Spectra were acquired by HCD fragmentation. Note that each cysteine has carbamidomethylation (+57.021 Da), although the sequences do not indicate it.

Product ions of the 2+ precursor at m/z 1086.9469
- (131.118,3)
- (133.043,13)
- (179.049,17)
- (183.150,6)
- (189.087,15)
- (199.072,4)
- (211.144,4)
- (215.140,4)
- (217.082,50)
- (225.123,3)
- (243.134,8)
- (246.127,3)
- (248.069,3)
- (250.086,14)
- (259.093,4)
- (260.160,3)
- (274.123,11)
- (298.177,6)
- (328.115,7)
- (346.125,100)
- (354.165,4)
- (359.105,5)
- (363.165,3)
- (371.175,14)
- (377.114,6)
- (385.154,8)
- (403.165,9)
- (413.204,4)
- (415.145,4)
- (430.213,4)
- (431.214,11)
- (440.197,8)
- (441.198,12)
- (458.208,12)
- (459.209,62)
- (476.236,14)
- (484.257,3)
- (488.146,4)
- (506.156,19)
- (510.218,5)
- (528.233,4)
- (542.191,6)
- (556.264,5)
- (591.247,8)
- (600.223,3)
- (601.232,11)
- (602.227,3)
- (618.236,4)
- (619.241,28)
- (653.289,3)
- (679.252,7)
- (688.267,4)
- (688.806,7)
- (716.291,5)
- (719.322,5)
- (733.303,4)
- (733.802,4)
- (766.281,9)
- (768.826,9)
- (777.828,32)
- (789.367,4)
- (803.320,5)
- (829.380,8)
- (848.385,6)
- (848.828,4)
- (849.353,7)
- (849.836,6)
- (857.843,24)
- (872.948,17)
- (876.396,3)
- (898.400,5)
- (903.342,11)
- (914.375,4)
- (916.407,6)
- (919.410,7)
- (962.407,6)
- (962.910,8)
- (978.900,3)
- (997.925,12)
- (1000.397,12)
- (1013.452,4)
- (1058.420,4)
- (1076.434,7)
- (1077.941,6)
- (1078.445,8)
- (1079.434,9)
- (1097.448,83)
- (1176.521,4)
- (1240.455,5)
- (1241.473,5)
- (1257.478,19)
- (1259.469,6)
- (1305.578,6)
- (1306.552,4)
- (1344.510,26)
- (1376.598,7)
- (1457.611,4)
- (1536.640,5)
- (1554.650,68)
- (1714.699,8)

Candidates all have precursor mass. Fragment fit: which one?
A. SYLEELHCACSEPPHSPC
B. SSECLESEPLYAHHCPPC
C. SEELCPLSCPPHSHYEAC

Pick C, SEELCPLSCPPHSHYEAC. Matches (b and y ions) = 2 for A, 2 for B and 24 for C.

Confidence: 99%
Assignments:
179.049 → y1 +C
250.086 → y2 +A
542.191 → y4 +YE
679.252 → y5 +H
766.281 → y6 +S
903.342 → y7 +H
1000.397 → y8 +P
1097.448 → y9 +P
1257.478 → y10 +C
1344.510 → y11 +S
1554.650 → y13 +PL
777.828 → y13 2+
857.843 → y14 2+ +C
978.900 → y16 2+ +EL
217.082 → b2 +SE
346.125 → b3 +E
459.209 → b4 +L
619.241 → b5 +C
716.291 → b6 +P
829.380 → b7 +L
916.407 → b8 +S
1076.434 → b9 +C
962.407 → b16 2+
997.925 → b17 2+ +A
1079.434 → y9-H2O
1536.640 → y13-H2O
768.826 → y13-H2O 2+
199.072 → b2-H2O
328.115 → b3-H2O
441.198 → b4-H2O
601.232 → b5-H2O
898.400 → b8-H2O
189.087 → a2
431.214 → a4
591.247 → a5
1077.941 → precursor-H2O 2+
183.150 → internal PL-CO
211.144 → internal PL
215.140 → internal EL-CO
225.123 → internal EL-H2O
243.134 → internal EL
246.127 → internal LC-CO
248.069 → internal SC
259.093 → internal EE
274.123 → internal LC
298.177 → internal PLS
371.175 → internal LCP
385.154 → internal ELC-H2O
403.165 → internal ELC
458.208 → internal CPLS
484.257 → internal LCPL
556.264 → internal PPHSH
133.043 → immonium C(cam)
962.910 → b16 2+ 13C
1078.445 → precursor-H2O 2+ 13C